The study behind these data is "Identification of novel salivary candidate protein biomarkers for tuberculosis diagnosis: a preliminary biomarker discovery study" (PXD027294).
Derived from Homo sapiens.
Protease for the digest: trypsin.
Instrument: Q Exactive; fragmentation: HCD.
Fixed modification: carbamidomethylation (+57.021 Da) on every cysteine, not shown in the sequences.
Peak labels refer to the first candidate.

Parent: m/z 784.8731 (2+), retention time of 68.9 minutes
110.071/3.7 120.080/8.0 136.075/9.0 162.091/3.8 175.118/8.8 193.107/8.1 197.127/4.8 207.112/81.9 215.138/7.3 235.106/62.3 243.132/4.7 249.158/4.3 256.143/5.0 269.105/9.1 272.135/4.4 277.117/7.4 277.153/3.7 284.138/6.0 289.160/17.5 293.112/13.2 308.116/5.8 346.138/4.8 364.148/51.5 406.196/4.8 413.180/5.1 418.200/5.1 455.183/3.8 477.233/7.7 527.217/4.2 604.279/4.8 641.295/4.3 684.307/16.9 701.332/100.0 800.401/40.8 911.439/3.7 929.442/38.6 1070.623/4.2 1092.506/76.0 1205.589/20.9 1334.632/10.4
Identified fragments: 120.080 immonium F | 136.075 immonium Y | 175.118 y1 | 197.127 int VP | 207.112 a2 | 215.138 int EI-CO | 235.106 b2 | 243.132 int EI | 249.158 int IY-CO | 256.143 int PW-CO | 272.135 y2-NH3 | 277.117 int FE | 277.153 int IY | 284.138 int PW | 289.160 y2 | 293.112 int YE | 346.138 b3-H2O | 364.148 b3 | 406.196 int EIY | 413.180 int PWE | 418.200 y3 | 477.233 b4 | 604.279 y4 | 684.307 y5-NH3 | 701.332 y5 | 800.401 y6 | 911.439 y7-H2O | 929.442 y7 | 1092.506 y8 | 1205.589 y9 | 1334.632 y10
Interpretation: SFEIYEVPWENR [0.99]
PTMs: none | Formula: C73H101N17O22 | Monoisotopic mass: 1567.7307 Da | Cleavages seen: 10 of 11 | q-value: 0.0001 | Protein: Cystatin-SN (CST1, P01037) | Organism: Homo sapiens | Observed mass: 1567.732 Da | Termini: one end was not made by the enzyme | Order not fixed by the main ion series: S1-F2